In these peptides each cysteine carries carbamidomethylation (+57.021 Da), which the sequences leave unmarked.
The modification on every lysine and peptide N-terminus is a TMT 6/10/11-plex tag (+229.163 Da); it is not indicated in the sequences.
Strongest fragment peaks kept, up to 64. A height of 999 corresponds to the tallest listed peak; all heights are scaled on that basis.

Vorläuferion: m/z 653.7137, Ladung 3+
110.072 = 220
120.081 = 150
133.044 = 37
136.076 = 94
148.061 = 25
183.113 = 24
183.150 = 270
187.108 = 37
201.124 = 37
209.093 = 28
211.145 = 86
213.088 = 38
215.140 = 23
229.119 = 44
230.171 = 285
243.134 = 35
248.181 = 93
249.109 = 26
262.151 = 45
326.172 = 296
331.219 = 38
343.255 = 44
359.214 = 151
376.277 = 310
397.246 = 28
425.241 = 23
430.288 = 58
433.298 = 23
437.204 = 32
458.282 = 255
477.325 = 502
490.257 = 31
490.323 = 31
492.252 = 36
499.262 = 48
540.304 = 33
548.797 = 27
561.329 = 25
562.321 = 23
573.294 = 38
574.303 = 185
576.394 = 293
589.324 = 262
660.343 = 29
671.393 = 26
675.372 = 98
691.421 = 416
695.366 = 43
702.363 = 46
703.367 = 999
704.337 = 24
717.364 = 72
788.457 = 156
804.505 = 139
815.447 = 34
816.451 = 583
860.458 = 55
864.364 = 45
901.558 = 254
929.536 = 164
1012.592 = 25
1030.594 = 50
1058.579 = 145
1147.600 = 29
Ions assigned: 376.277 = y1 | 477.325 = y2 | 576.394 = y3 | 691.421 = y4 | 804.505 = y5 | 901.558 = y6 | 1030.594 = y7 | 359.214 = b1 | 458.282 = b2 | 589.324 = b3 | 703.367 = b4 | 816.451 = b5 | 929.536 = b6 | 1058.579 = b7 | 1012.592 = y7-18 | 331.219 = a1 | 430.288 = a2 | 561.329 = a3 | 675.372 = a4 | 788.457 = a5 | 183.113 = int. VT-18 | 183.150 = int. PL-28 | 201.124 = int. VT | 211.145 = int. PL | 215.140 = int. LQ[Deamidated]-28 | 229.119 = int. LN[Deamidated] | 243.134 = int. LQ[Deamidated] | 326.172 = int. PLN[Deamidated] | 425.241 = int. PLN[Deamidated]V | 230.171 = intact tag
Assignment: EVMNLLQ[Deamidated]PLN[Deamidated]VTK, 0.99
Modified residues: deamidation on Q7 and deamidation on N10
Formula: C82[13C]8H153N17[15N]2O26S
Monoisotopic mass: 1958.1164 Da
Error: +1.5 ppm
Explained intensity: 77%
Source protein: Carboxypeptidase Q (Cpq, Q9WVJ3)
Protein positions: 385-397
Neutral mass: 1958.119 Da
Order taken from the database: none

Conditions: The sample is from Mus musculus. Experimental condition: strain: C57BL/6J; material: pancreatic islets.